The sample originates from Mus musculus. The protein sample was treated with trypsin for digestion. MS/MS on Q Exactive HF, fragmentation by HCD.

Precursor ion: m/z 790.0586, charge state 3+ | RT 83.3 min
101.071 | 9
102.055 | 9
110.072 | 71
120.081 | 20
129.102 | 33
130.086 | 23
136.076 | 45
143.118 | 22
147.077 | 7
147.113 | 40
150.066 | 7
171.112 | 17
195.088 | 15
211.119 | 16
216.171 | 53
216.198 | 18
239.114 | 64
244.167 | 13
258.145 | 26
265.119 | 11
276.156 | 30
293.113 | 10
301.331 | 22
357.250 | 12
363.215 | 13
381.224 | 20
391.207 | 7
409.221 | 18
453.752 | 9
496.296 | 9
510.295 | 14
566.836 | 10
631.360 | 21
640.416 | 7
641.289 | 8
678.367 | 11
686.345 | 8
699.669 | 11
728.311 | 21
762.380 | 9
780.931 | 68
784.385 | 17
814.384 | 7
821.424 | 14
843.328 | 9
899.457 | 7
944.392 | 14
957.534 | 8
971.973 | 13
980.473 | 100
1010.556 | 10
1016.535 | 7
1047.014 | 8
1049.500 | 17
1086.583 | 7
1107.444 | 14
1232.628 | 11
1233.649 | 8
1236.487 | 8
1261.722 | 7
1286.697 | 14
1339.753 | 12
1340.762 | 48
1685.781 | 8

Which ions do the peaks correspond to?
ion	m/z
imm(E)	102.055
imm(H)	110.072
y1-H2O+	129.102
y1-NH3+	130.086
imm(Y)	136.076
a2+	143.118
y1+	147.113
b2+	171.112
int. TH-CO	211.119
int. TH	239.114
a3+	244.167
y2-H2O+	258.145
int. YT	265.119
y2+	276.156
int. EY	293.113
a4+	381.224
b4-H2O+	391.207
b4+	409.221
b8++	453.752
b9++	510.295
b10++	566.836
b11++	631.360
y5+	641.289
y17+++	699.669
y6+	728.311
prec-NH3+++	784.385
y7+	843.328
b16-NH3++	899.457
y8+	944.392
y16-NH3++	971.973
y16++	980.473
b18++	1047.014
y9+	1107.444
y10+	1236.487
b11+	1261.722

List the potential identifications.
GLTHPIRMLLEYTDSSYDEK
Reliability: high
Alternatives: none close